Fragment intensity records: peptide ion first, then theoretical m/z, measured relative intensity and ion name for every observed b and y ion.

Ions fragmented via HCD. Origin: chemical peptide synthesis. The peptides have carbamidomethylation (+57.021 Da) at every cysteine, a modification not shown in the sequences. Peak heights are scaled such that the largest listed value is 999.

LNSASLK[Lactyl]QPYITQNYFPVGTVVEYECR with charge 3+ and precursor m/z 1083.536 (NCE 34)
175.119  917 (y1+)
228.134  819 (b2+)
315.166  548 (b3+)
386.203  309 (b4+)
586.320  354 (b6+)
897.457  798 (b15++)
914.494  999 (b8+)
1112.504  867 (y9+)
1287.694  410 (b11+)

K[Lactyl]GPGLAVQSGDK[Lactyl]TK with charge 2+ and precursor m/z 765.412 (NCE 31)
147.113  166 (y1+)
248.160  45 (y2+)
258.145  305 (b2+)
355.198  77 (b3+)
412.219  78 (b4+)
448.277  126 (y3+)
525.303  237 (b5+)
563.304  26 (y4+)
596.340  80 (b6+)
620.325  209 (y5+)
636.843  999 (y12++)
665.354  29 (y13++)
695.409  10 (b7+)
707.357  288 (y6+)
823.467  17 (b8+)
835.416  143 (y7+)
910.499  9 (b9+)
934.484  528 (y8+)
1005.521  485 (y9+)
1118.605  175 (y10+)
1175.627  69 (y11+)
1272.679  269 (y12+)
1329.701  142 (y13+)

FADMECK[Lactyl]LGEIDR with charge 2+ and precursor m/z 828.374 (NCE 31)
175.119  780 (y1+)
219.113  288 (b2+)
290.146  240 (y2+)
334.140  924 (b3+)
403.230  237 (y3+)
465.180  5 (b4+)
477.688  8 (b7++)
531.766  54 (y8++)
532.273  259 (y4+)
589.294  999 (y5+)
594.223  135 (b5+)
627.262  5 (b10++)
702.378  519 (y6+)
754.840  75 (y12++)
902.494  351 (y7+)
954.370  12 (b7+)
1062.525  38 (y8+)
1124.475  27 (b9+)
1322.608  22 (y10+)
1366.602  19 (b11+)

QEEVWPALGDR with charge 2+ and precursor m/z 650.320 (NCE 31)
175.119  341 (y1+)
258.108  183 (b2+)
266.148  241 (y5++)
290.146  21 (y2+)
314.674  39 (y6++)
347.167  155 (y3+)
387.151  258 (b3+)
407.714  40 (y7++)
460.251  106 (y4+)
531.289  64 (y5+)
628.341  999 (y6+)
672.299  12 (b5+)
814.421  537 (y7+)
913.489  152 (y8+)
1042.532  192 (y9+)
1171.574  3 (y10+)

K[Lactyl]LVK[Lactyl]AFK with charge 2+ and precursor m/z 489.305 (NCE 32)
147.113  378 (y1+)
294.181  248 (y2+)
307.200  17 (b4++)
314.207  266 (b2+)
332.705  12 (y5++)
342.718  4 (b5++)
365.218  271 (y3+)
389.247  7 (y6++)
413.276  198 (b3+)
416.252  38 (b6++)
565.334  386 (y4+)
613.392  52 (b4+)
664.403  999 (y5+)
684.429  41 (b5+)
777.487  312 (y6+)
831.497  21 (b6+)

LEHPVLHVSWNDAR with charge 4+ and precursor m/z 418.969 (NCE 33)
175.119  383 (y1+)
190.600  13 (b3++)
243.134  44 (b2+)
246.156  999 (y2+)
338.191  10 (b9+++)
361.183  293 (y3+)
380.193  268 (b3+)
413.732  164 (b7++)
463.266  17 (b8++)
475.226  169 (y4+)
492.736  25 (y8++)
506.782  44 (b9++)
549.278  9 (y9++)
576.314  127 (b5+)
647.339  30 (y11++)
661.305  60 (y5+)
689.398  210 (b6+)
748.337  152 (y6+)
826.457  59 (b7+)
847.406  69 (y7+)
925.525  14 (b8+)
984.465  43 (y8+)
1097.549  16 (y9+)

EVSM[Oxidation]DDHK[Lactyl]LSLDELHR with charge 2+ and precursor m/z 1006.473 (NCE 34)
175.119  999 (y1+)
229.118  244 (b2+)
312.178  163 (y2+)
425.262  379 (y3+)
554.305  513 (y4+)
669.331  296 (y5+)
782.416  227 (y6+)
869.448  974 (y7+)
982.532  735 (y8+)
1182.648  411 (y9+)

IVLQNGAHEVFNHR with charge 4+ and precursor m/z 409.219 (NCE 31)
156.593  65 (y2++)
175.119  999 (y1+)
213.160  377 (b2+)
287.148  114 (y4++)
312.178  332 (y2+)
326.244  6 (b3+)
426.221  70 (y3+)
469.733  81 (y7++)
474.573  41 (y12+++)
505.252  28 (y8++)
531.291  91 (b10++)
533.763  296 (y9++)
573.289  249 (y4+)
590.784  688 (y10++)
654.813  168 (y11++)
672.358  272 (y5+)
696.404  26 (b7+)
711.355  182 (y12++)
801.400  198 (y6+)
833.463  5 (b8+)
938.459  73 (y7+)
962.505  8 (b9+)
1009.496  18 (y8+)
1066.518  6 (y9+)

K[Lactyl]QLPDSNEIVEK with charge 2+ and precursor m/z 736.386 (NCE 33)
147.113  206 (y1+)
276.155  55 (y2+)
329.182  912 (b2+)
375.224  100 (y3+)
442.266  383 (b3+)
488.308  54 (y4+)
515.756  51 (y9++)
539.319  53 (b4+)
572.298  32 (y10++)
617.350  36 (y5+)
741.378  42 (b6+)
818.425  99 (y7+)
933.452  55 (y8+)
984.463  37 (b8+)
1030.505  999 (y9+)
1143.589  330 (y10+)

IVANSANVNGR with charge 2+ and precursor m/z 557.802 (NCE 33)
175.119  201 (y1+)
213.160  458 (b2+)
559.295  213 (y5+)
630.332  243 (y6+)
717.364  345 (y7+)
831.407  226 (y8+)
902.444  999 (y9+)
1001.512  130 (y10+)

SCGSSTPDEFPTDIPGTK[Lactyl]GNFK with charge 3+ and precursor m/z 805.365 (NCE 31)
147.113  527 (y1+)
233.126  50 (y4++)
294.181  96 (y2+)
305.091  211 (b3+)
408.224  74 (y3+)
412.219  91 (y7++)
460.745  904 (y8++)
465.246  149 (y4+)
574.801  30 (y10++)
665.362  117 (y5+)
673.851  52 (y12++)
766.409  113 (y6+)
811.907  21 (y14++)
823.431  145 (y7+)
869.420  38 (y15++)
920.484  999 (y8+)
1003.936  79 (b19++)
1033.568  197 (y9+)
1148.595  121 (y10+)
1249.642  411 (y11+)
1346.695  125 (y12+)

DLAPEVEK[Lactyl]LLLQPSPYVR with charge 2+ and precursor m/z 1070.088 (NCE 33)
175.119  120 (y1+)
229.118  159 (b2+)
274.187  21 (y2+)
300.155  43 (b3+)
397.208  27 (b4+)
437.251  12 (y3+)
526.251  45 (b5+)
534.303  123 (y4+)
621.336  34 (y5+)
625.319  38 (b6+)
718.388  999 (y6+)
754.362  29 (b7+)
846.447  465 (y7+)
920.514  11 (y15++)
954.478  56 (b8+)
959.531  461 (y8+)
1067.562  88 (b9+)
1072.615  438 (y9+)
1180.646  33 (b10+)
1185.699  306 (y10+)
1385.815  188 (y11+)
1514.858  242 (y12+)
1613.926  85 (y13+)
1742.969  35 (y14+)
1840.021  97 (y15+)

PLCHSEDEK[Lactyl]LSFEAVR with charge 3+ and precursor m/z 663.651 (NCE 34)
175.119  267 (y1+)
211.144  41 (b2+)
274.187  84 (y2+)
474.267  241 (y4+)
621.336  224 (y5+)
697.844  39 (y11++)
708.367  999 (y6+)
821.452  465 (y7+)
907.917  30 (b15++)
1021.568  86 (y8+)
1150.610  20 (y9+)
1265.637  28 (y10+)
1394.680  25 (y11+)